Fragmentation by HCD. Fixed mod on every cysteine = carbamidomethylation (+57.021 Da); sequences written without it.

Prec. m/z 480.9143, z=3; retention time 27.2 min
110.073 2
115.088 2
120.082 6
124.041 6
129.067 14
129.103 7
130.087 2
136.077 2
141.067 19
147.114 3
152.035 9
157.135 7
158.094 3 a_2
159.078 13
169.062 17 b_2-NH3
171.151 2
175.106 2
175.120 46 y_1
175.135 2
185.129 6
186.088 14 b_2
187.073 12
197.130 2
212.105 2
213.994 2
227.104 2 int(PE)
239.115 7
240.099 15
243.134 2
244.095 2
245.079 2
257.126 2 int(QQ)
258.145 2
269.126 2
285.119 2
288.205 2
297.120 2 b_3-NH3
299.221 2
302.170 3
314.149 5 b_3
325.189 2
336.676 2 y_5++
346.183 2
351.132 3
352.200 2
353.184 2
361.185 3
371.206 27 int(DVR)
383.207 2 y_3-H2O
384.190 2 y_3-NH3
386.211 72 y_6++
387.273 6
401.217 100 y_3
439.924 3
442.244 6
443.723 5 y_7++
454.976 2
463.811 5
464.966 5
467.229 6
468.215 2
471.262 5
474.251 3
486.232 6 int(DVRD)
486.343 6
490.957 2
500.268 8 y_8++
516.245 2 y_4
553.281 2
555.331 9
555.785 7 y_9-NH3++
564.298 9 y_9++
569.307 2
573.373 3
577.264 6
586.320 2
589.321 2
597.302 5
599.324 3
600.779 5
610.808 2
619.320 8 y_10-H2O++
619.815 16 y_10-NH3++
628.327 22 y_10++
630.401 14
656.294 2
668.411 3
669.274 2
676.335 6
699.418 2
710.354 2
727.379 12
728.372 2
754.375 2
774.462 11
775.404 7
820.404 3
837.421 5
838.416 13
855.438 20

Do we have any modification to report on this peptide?
No, none.

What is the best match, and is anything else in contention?
GQQQLDVRDPER, 99%

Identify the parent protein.
Heat shock protein beta-9 (HSPB9, Q9BQS6), residues 81 to 92.

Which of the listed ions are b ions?
b2 and b3.